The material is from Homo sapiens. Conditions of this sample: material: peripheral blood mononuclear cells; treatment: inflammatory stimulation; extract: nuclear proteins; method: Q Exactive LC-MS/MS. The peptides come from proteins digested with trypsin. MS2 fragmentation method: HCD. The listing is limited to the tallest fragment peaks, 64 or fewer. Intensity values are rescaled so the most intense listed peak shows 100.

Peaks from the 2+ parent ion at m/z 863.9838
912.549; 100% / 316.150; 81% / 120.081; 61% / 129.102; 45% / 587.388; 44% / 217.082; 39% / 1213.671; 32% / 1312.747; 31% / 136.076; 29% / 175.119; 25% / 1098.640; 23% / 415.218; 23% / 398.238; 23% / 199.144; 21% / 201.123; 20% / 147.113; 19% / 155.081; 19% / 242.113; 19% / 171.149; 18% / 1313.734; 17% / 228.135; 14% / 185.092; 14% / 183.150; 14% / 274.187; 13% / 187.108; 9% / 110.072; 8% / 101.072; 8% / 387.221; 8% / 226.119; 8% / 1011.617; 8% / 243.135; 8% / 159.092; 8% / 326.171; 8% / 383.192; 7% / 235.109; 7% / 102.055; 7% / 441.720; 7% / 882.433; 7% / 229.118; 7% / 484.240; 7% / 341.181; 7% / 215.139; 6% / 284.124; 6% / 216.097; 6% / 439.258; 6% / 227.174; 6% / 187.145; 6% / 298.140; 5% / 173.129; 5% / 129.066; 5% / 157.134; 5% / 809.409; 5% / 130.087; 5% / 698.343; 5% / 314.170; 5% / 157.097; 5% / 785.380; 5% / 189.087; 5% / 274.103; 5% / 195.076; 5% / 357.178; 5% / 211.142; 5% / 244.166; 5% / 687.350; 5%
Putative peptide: TDVVVN(+0.98)SVPLDLVLSR
ID confidence: 0.99
Chemical formula: C76H131N19O26 | Calculated monoisotopic mass: 1725.9513 Da | Error: +1.0 ppm | Cleavages seen: 8 of 15 | Source protein: Protein mono-ADP-ribosyltransferase PARP14 (PARP14, Q460N5) | Position in protein: 1028-1043 | Species: Homo sapiens | Observed mass: 1725.953 Da
Interpreted peaks: 171.149 VV-28 internal; 173.129 LS-28 internal; 175.119 y1; 183.150 PL-28 internal; 187.108 SV internal; 189.087 a2; 199.144 VV internal; 201.123 LS internal; 211.142 PL internal; 217.082 b2; 229.118 LD internal; 298.140 b3-18; 314.170 DVV internal; 316.150 b3; 326.171 PLD internal; 387.221 a4; 415.218 b4; 587.388 y5; 912.549 y8; 1011.617 y9; 1213.671 y11; 1312.747 y12